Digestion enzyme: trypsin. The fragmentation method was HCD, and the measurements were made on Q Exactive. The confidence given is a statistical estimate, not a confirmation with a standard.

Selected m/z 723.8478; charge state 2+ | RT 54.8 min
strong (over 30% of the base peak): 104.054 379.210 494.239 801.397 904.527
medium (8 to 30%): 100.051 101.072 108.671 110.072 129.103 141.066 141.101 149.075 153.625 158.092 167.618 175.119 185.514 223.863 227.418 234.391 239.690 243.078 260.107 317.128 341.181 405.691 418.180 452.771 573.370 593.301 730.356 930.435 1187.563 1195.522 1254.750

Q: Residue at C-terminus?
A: It is arginine (R).

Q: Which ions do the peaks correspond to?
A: 379.210 is y3, 104.054 is imm. M, 494.239 is y4, 801.397 is y7, 175.119 is y1, 110.072 is imm. H, 593.301 is y5, 930.435 is y8, 260.107 is b2, 1187.563 is y11, 158.092 is y1-NH3, 317.128 is b3, 730.356 is y6, 101.072 is imm. Q, 243.078 is b2-NH3

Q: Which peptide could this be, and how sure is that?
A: MQGSLEAHVN[+0.9840]GFR [very high]